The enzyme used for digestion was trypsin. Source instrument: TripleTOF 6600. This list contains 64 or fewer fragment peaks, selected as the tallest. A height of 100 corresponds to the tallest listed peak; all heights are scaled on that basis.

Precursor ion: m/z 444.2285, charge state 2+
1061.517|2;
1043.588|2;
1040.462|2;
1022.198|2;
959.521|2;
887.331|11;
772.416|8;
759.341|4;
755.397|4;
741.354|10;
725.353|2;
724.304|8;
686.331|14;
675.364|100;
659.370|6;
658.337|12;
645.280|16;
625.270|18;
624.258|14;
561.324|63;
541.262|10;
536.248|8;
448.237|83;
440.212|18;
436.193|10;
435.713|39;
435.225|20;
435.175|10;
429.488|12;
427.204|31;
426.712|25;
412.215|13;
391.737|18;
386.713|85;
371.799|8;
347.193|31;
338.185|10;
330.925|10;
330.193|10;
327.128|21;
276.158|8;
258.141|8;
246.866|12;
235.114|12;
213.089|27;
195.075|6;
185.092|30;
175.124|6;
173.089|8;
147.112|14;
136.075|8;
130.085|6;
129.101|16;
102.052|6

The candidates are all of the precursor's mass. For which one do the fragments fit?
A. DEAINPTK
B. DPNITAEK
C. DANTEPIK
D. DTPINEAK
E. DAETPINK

B: DPNITAEK.

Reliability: almost certain
What each peak is: 675.364 (y6+) | 386.713 (y7++) | 448.237 (y4+) | 561.324 (y5+) | 435.713 (prec-NH3++) | 347.193 (y3+) | 185.092 (a2+) | 213.089 (b2+) | 327.128 (b3+) | 435.225 (prec-H2O++) | 440.212 (b4+) | 129.101 (y1-H2O+) | 147.112 (y1+) | 412.215 (a4+) | 658.337 (y6-NH3+) | 338.185 (y6++) | 541.262 (b5+) | 741.354 (b7+) | 724.304 (b7-NH3+) | 258.141 (y2-H2O+) | 276.158 (y2+) | 772.416 (y7+) | 130.085 (y1-NH3+) | 195.075 (b2-H2O+) | 755.397 (y7-NH3+)